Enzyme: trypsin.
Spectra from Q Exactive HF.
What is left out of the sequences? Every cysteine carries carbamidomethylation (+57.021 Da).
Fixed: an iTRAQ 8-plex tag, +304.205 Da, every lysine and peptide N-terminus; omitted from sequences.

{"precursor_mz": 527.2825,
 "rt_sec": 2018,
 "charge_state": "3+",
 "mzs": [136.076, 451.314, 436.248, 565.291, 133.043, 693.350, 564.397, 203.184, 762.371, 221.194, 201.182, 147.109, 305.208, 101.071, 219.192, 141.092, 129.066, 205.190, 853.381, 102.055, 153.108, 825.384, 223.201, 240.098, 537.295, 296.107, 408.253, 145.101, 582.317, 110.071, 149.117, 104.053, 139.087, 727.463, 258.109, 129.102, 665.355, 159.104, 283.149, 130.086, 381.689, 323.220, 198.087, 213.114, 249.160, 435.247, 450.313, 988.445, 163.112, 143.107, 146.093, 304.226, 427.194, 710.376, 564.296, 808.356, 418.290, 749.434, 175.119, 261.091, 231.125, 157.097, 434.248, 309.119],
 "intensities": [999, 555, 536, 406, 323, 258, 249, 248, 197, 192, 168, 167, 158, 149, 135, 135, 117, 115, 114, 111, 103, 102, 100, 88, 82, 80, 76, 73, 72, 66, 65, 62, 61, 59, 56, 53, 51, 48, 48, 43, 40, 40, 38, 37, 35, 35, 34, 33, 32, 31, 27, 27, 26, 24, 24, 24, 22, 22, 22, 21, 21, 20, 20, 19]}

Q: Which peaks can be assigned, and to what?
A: 101.07 -> immonium Q, 102.06 -> immonium E, 104.05 -> immonium M, 133.04 -> immonium C(cam), 136.08 -> immonium Y, 240.10 -> int(EQ-H2O), 258.11 -> int(EQ), 305.21 -> tag ion, 408.25 -> a1+, 436.25 -> b1+, 451.31 -> y1+, 537.30 -> a2+, 564.40 -> y2+, 565.29 -> b2+, 665.36 -> a3+, 693.35 -> b3+, 727.46 -> y3+, 825.38 -> a4+, 853.38 -> b4+

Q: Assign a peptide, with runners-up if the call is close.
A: {"MEQCYLK": "99%"}

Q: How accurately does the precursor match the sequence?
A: m/z calculated: 527.2859. Resulting error: -6.5 ppm.

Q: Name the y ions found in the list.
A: y1, y2 and y3.

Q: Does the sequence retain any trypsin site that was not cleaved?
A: Zero missed sites.